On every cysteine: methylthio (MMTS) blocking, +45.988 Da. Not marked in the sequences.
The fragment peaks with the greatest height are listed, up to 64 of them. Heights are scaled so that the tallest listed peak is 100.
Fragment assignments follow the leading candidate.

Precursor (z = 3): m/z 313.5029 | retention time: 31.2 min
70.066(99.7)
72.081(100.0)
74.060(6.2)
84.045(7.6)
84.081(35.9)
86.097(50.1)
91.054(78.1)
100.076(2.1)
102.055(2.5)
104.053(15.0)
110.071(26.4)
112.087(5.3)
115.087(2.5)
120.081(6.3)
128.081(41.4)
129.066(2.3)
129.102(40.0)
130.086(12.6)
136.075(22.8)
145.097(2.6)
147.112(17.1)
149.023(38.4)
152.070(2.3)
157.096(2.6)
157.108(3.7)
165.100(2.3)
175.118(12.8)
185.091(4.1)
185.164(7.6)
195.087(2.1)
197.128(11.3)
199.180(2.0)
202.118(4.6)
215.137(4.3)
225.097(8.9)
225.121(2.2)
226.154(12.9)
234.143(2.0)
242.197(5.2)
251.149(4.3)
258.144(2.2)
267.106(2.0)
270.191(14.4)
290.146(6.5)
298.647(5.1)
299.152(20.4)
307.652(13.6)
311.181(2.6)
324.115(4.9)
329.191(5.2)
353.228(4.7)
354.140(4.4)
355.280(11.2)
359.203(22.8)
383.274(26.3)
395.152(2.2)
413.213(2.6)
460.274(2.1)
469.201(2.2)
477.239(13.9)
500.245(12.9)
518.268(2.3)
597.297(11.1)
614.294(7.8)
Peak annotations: 70.066: Imm-P, 72.081: Imm-V, 74.060: y1(2+), 84.045: Imm-E-H2O, 84.081: Imm-K-NH3, 86.097: Imm-L/I, 102.055: a1, 110.071: Imm-H, 129.102: y1-H2O, 130.086: y1-NH3, 147.112: y1, 157.096: int(PS-CO), 185.091: int(PS), 197.128: int(VP), 215.137: a2, 225.097: int(SH), 225.121: b2-H2O, 258.144: y2-H2O, 267.106: int(HE), 290.146: y5-H2O(2+), 299.152: y5(2+), 354.140: int(SHE), 413.213: y3, 500.245: y4, 597.297: y5
Proposed sequence: ELVPSHEK
Match probability: 0.95
Elemental formula: C41H67N11O14
Calculated mass: 937.4869 Da
Backbone bonds with an ion: 4 of 7
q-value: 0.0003
Species: Saccharomyces cerevisiae
Neutral mass: 937.487 Da
Order taken from the database: E1-V3, H6-E7

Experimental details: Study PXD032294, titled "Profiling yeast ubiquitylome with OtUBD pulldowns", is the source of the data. Sample source (organism): Saccharomyces cerevisiae. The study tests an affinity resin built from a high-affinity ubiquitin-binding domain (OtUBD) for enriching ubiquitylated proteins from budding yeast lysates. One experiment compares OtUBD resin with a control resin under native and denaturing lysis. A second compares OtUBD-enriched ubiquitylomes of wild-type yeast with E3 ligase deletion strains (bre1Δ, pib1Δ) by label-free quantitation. Recorded for this sample: material: whole cell lysate, affinity pulldown eluate; medium: YPD; time: mid-exponential phase. Proteins were cut into peptides with trypsin. The instrument used was Q Exactive.